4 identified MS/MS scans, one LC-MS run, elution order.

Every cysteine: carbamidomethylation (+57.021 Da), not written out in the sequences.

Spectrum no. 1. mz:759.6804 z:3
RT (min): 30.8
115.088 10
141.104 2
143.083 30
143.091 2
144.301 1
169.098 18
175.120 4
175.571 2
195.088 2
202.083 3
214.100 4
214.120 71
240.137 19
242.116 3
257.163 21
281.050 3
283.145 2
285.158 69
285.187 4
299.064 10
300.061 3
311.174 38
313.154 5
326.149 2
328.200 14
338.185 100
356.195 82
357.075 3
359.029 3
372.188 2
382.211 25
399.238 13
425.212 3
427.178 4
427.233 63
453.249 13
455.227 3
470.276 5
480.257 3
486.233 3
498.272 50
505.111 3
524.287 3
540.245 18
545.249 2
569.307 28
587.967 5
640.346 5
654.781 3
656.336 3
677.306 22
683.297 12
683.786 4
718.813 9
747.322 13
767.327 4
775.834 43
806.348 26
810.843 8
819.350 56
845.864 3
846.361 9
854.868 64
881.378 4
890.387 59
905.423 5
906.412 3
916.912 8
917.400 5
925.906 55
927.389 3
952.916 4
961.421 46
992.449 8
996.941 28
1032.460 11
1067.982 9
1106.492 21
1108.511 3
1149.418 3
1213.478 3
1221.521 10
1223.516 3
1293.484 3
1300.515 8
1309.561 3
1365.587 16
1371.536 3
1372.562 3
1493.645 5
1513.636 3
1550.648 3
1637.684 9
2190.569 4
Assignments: 175.120 (y1 +R), 338.185 (y2 +Y), 540.245 (y4 +SD), 677.306 (y5 +H), 806.348 (y6 +E), 905.423 (y7 +V), 992.449 (y8 +S), 1106.492 (y9 +N), 1221.521 (y10 +D), 654.781 (y11 2+ +S), 1365.587 (y12 +G), 683.297 (y12 2+), 718.813 (y13 2+ +A), 1493.645 (y14 +G), 747.322 (y14 2+), 1550.648 (y15 +G), 775.834 (y15 2+), 1637.684 (y16 +S), 819.350 (y16 2+), 854.868 (y17 2+ +A), 890.387 (y18 2+ +A), 925.906 (y19 2+ +A), 961.421 (y20 2+ +A), 996.941 (y21 2+ +A), 1032.460 (y22 2+ +A), 1067.982 (y23 2+ +A), 143.083 (b2 +AA), 214.120 (b3 +A), 285.158 (b4 +A), 356.195 (b5 +A), 427.233 (b6 +A), 498.272 (b7 +A), 569.307 (b8 +A), 640.346 (b9 +A), 767.327 (y15-NH3 2+), 810.843 (y16-NH3 2+), 845.864 (y17-H2O 2+), 846.361 (y17-NH3 2+), 881.378 (y18-H2O 2+), 917.400 (y19-NH3 2+), 952.916 (y20-NH3 2+), 480.257 (b7-H2O), 115.088 (a2), 257.163 (a4), 328.200 (a5), 399.238 (a6), 470.276 (a7), 202.083 (internal-NS)
Matches:
  AAAAAAAAASGGAGSDNSVEHSDYR (prob. 0.99)
Formula: C91H141N31O38; Calculated monoisotopic mass: 2276.0054 Da; Bonds covered: 22 of 24; Protein match: Pre-B-cell leukemia transcription factor 1 (PBX1, P40424); Position in protein: 127-151

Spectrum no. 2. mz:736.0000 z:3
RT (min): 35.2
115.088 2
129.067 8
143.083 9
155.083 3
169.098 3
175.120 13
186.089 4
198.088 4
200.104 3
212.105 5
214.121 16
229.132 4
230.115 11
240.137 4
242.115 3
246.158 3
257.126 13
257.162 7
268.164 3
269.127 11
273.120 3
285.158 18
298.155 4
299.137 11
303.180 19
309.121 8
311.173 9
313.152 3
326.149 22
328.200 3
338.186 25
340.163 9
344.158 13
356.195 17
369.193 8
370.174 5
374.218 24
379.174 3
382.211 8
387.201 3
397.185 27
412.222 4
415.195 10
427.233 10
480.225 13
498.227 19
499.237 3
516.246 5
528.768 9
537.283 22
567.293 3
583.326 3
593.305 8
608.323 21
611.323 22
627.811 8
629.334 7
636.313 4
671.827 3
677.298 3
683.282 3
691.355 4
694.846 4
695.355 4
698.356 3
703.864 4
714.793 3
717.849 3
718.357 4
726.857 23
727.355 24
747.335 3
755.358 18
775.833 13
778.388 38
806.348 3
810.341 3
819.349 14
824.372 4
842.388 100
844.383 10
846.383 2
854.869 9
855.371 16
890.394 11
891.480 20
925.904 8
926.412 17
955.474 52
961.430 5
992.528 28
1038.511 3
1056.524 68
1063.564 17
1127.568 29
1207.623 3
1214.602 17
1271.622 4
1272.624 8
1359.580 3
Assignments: 175.120 (y1 +R), 338.186 (y2 +Y), 677.298 (y5 +HSD), 806.348 (y6 +E), 775.833 (y15 2+), 819.349 (y16 2+ +S), 854.869 (y17 2+ +A), 890.394 (y18 2+ +A), 925.904 (y19 2+ +A), 961.430 (y20 2+ +A), 143.083 (b2 +AA), 214.121 (b3 +A), 285.158 (b4 +A), 356.195 (b5 +A), 427.233 (b6 +A), 810.341 (y16-H2O 2+), 695.355 (b10-H2O), 115.088 (a2), 257.162 (a4), 328.200 (a5), 855.371 (y17 2+ M+1), 926.412 (y19 2+ M+1)
Matches:
  AAAAAAAASGGAGSDNSVEHSDYR (prob. 0.99)
Formula: C88H136N30O37; Calculated monoisotopic mass: 2204.9683 Da; Bonds covered: 12 of 23; Protein match: Pre-B-cell leukemia transcription factor 1 (PBX1, P40424); Position in protein: 128-151

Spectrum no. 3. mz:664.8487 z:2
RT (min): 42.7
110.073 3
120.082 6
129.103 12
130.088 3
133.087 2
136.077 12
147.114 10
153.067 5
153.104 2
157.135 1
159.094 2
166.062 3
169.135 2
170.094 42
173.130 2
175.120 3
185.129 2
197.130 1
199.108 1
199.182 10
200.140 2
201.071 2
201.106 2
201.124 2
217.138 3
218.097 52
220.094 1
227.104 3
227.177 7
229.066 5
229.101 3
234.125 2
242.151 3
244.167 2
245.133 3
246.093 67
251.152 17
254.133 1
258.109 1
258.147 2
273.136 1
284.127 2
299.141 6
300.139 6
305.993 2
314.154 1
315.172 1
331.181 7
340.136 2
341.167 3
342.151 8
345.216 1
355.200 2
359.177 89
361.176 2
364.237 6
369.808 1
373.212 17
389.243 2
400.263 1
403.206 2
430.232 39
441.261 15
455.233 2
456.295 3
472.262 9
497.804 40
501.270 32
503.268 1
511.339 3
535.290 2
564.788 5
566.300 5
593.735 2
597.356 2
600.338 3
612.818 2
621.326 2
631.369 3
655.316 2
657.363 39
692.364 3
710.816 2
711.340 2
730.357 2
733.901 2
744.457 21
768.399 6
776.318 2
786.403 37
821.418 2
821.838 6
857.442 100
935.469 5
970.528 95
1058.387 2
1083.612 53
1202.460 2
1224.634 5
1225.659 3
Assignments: 147.114 (y1 +K), 373.212 (y3 +PE), 430.232 (y4 +G), 501.270 (y5 +A), 600.338 (y6 +V), 657.363 (y7 +G), 786.403 (y8 +E), 857.442 (y9 +A), 970.528 (y10 +L), 1083.612 (y11 +L), 246.093 (b2 +NM), 359.177 (b3 +L), 472.262 (b4 +L), 129.103 (y1-H2O), 130.088 (y1-NH3), 258.147 (y2-H2O), 355.200 (y3-H2O), 768.399 (y8-H2O), 229.066 (b2-NH3), 341.167 (b3-H2O), 342.151 (b3-NH3), 455.233 (b4-NH3), 655.316 (b6-NH3), 218.097 (a2), 331.181 (a3), 157.135 (internal-LA-CO), 185.129 (internal-LA), 199.108 (internal-PE-CO), 199.182 (internal-LL-CO), 217.138 (internal-ML-CO), 227.104 (internal-PE), 227.177 (internal-LL), 245.133 (internal-ML), 258.109 (internal-AEG), 284.127 (internal-GPE)
Matches:
  NMLLAEGVAGPEK (prob. 0.99)
Formula: C57H97N15O19S; Calculated monoisotopic mass: 1327.6806 Da; Bonds covered: 10 of 12

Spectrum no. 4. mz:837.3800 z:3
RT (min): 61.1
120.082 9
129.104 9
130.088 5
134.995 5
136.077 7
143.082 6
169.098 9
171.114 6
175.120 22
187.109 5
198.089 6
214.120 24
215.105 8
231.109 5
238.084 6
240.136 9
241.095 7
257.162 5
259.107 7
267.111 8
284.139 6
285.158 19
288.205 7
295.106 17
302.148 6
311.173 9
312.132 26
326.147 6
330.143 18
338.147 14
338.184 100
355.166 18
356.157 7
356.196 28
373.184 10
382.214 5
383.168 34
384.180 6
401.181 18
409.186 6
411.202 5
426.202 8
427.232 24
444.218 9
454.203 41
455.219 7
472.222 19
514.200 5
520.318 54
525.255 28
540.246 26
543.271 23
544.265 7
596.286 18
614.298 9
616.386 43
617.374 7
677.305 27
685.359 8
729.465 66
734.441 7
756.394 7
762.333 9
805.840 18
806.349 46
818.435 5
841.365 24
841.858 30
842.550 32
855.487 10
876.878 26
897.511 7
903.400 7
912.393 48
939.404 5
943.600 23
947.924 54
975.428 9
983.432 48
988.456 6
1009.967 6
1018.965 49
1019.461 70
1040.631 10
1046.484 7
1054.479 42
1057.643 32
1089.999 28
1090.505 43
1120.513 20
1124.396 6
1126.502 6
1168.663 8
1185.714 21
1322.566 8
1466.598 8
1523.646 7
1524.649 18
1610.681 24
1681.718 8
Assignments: 175.120 (y1 +R), 1610.681 (y14), 805.840 (y14 2+), 1681.718 (y15 +A), 841.365 (y15 2+), 876.878 (y16 2+ +A), 912.393 (y17 2+ +A), 947.924 (y18 2+ +A), 983.432 (y19 2+ +A), 1018.965 (y20 2+ +A), 1054.479 (y21 2+ +A), 1089.999 (y22 2+ +A), 373.184 (y3-H2O), 903.400 (y17-H2O 2+), 939.404 (y18-NH3 2+), 1009.967 (y20-H2O 2+), 214.120 (internal-AAA), 285.158 (internal-AAAA), 120.082 (imm. F), 1019.461 (y20 2+ M+1), 1090.505 (y22 2+ M+1)
Matches:
  FPSAAAAAAAAMGDSLCSFHANDTR (prob. 0.90)
Formula: C105H160N32O36S2; Calculated monoisotopic mass: 2509.1114 Da; Bonds covered: 10 of 24; Protein match: Homeobox protein orthopedia (OTP, Q5XKR4); Position in protein: 184-208

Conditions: The sample derives from Homo sapiens. Fragmentation was done with HCD.